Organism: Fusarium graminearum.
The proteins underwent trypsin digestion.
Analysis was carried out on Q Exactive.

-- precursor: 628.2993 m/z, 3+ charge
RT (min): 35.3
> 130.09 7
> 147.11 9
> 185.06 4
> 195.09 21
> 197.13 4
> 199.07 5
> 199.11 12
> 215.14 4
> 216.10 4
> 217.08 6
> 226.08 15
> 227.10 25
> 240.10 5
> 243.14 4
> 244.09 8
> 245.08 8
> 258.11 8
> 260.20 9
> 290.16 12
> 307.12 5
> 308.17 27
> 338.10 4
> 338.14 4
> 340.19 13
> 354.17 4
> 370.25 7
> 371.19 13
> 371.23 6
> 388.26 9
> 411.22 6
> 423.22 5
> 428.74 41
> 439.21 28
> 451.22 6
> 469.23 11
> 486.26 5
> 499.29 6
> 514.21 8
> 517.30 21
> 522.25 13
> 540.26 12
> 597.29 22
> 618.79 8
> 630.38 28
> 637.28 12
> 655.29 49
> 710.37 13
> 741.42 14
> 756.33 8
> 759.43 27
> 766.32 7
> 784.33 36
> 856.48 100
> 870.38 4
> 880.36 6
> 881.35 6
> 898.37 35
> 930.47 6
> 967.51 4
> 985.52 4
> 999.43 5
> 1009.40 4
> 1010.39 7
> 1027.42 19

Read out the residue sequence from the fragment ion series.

From precursor m/z 628.2993 and charge 3+, the neutral mass comes to 1881.876 Da.

y ladder, starting at 19.018 for water plus a proton, read from the C-terminus:
y1 147.11: +128.09 = K
y2 260.20: +113.09 = L/I
y3 388.26: +128.06 = Q
y4 517.30: +129.04 = E
y5 630.38: +113.08 = L/I
y6 759.43: +129.05 = E
y7 856.48: +97.05 = P
y8 985.52: +129.04 = E
Going from the last y ion to the whole peptide (MH+): 897.36 = a stretch of undetermined residues

Stepping through the b ions from the N-terminus, beginning from a proton (1.007):
b2 195.09: +194.08 = a gap that could be G + H
b3 308.17: +113.08 = L/I
b4 439.21: +131.04 = M
b5 540.26: +101.05 = T
b6 655.29: +115.03 = D
b7 784.33: +129.04 = E
b8 898.37: +114.04 = N
b9 1027.42: +129.05 = E

Sequence with mass gaps: [gap 194.08]LMTDENEPELEQLK. Each L may be isoleucine.

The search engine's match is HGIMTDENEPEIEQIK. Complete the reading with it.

194.08 = HG (calculated 194.080)
The peptide's calculated mass is 1881.878 Da.

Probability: 0.99
Fragment matches: 130.09 y1-17 | 147.11 y1 | 195.09 b2 | 199.07 int(TD-18) | 199.11 int(EP-28) | 215.14 int(EI-28) | 216.10 int(EN-28) | 217.08 int(TD) | 226.08 int(EN-18) | 227.10 int(EP) | 240.10 int(EQ-18) | 243.14 int(EI) | 244.09 int(EN) | 245.08 int(DE) | 258.11 int(EQ) | 260.20 y2 | 290.16 b3-18 | 308.17 b3 | 340.19 int(PEI) | 370.25 y3-18 | 371.19 int(IEQ) | 371.23 y3-17 | 388.26 y3 | 411.22 a4 | 428.74 y7^2+ | 439.21 b4 | 469.23 int(EPEI) | 499.29 y4-18 | 514.21 b9^2+ | 517.30 y4 | 522.25 b5-18 | 540.26 b5 | 597.29 int(PEIEQ) | 630.38 y5 | 637.28 b6-18 | 655.29 b6 | 710.37 int(PEIEQI) | 741.42 y6-18 | 759.43 y6 | 766.32 b7-18 | 784.33 b7 | 856.48 y7 | 870.38 a8 | 880.36 b8-18 | 881.35 b8-17 | 898.37 b8 | 967.51 y8-18 | 985.52 y8 | 999.43 a9 | 1009.40 b9-18 | 1010.39 b9-17 | 1027.42 b9